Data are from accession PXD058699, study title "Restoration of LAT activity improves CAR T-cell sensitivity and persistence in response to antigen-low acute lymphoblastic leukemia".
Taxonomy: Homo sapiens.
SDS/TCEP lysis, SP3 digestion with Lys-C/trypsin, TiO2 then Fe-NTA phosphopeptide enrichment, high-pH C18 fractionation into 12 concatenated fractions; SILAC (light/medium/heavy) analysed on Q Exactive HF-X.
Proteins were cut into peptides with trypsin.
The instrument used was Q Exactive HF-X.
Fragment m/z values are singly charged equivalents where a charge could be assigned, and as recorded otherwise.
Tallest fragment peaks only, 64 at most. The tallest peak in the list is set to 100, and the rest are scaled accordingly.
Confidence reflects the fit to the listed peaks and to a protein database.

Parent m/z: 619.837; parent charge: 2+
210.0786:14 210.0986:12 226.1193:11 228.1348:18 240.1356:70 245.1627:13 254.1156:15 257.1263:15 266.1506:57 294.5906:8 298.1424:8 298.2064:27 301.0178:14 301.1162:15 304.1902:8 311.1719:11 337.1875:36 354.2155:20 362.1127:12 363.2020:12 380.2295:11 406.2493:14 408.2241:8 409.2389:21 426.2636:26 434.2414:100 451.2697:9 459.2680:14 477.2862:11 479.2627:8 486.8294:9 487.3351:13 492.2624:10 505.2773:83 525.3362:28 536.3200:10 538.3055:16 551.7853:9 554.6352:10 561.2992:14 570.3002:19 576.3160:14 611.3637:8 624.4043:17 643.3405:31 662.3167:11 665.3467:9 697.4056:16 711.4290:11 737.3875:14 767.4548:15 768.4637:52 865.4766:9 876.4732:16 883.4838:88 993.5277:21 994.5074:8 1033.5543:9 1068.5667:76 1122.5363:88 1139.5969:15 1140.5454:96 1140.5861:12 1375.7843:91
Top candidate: VAGQDGSVVQFK(+4.03) - 0.99
Formula: C54H83[2H]4N15O18
Ion assignments:
228.1348 → b3
257.1263 → int(AGQ)
298.2064 → y2
301.1162 → int(GQD)
409.2389 → y3-NH3
426.2636 → y3
525.3362 → y4
561.2992 → y11-H2O²⁺
570.3002 → y11²⁺
624.4043 → y5
711.4290 → y6
768.4637 → y7
865.4766 → y8-H2O
883.4838 → y8
993.5277 → y9-H2O
994.5074 → y9-NH3
1068.5667 → y10
1139.5969 → y11